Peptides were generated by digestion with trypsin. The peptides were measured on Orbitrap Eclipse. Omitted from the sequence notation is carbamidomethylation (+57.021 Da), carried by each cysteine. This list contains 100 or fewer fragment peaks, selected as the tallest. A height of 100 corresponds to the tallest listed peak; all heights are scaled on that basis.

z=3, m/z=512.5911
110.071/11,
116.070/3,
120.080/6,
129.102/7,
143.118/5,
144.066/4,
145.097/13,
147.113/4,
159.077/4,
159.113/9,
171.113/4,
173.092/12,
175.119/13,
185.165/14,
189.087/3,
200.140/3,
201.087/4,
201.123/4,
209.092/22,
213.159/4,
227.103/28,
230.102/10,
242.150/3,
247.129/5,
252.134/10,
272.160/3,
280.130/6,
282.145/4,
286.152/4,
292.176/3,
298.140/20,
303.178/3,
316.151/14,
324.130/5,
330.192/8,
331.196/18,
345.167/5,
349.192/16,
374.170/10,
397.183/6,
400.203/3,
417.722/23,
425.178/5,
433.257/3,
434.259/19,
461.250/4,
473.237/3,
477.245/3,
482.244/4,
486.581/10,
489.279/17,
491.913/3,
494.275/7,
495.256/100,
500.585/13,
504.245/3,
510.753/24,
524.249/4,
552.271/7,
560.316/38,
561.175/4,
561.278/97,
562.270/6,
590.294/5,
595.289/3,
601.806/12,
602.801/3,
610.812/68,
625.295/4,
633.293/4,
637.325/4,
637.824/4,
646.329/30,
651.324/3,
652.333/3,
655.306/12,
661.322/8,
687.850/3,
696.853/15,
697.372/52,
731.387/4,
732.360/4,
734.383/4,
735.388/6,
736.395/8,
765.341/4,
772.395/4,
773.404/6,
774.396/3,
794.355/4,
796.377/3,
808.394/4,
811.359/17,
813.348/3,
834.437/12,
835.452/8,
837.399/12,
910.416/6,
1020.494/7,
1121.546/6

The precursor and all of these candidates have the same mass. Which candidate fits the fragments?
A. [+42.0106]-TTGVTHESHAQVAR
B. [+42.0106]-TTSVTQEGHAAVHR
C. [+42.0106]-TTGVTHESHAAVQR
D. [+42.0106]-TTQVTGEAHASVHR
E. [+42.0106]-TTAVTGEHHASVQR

Answer: E

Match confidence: 0.99
Marked peaks:
- 175.119: y1
- 303.178: y2
- 489.279: y4
- 560.316: y5
- 697.372: y6
- 349.192: y6²⁺
- 834.437: y7
- 417.722: y7²⁺
- 482.244: y8²⁺
- 1020.494: y9
- 510.753: y9²⁺
- 1121.546: y10
- 561.278: y10²⁺
- 610.812: y11²⁺
- 646.329: y12²⁺
- 696.853: y13²⁺
- 144.066: b1
- 316.151: b3
- 524.249: b10²⁺
- 286.152: y2-NH3
- 473.237: y8-H2O²⁺
- 552.271: y10-H2O²⁺
- 601.806: y11-H2O²⁺
- 637.325: y12-H2O²⁺
- 637.824: y12-NH3²⁺
- 687.850: y13-H2O²⁺
- 227.103: b2-H2O
- 298.140: b3-H2O
- 116.070: a1
- 143.118: AV-CO internal
- 145.097: TA-CO internal
- 159.077: TG internal
- 171.113: AV internal
- 173.092: TA internal
- 201.123: VT internal
- 272.160: TAV internal
- 324.130: GEH internal
- 425.178: TGEH internal
- 110.071: imm. H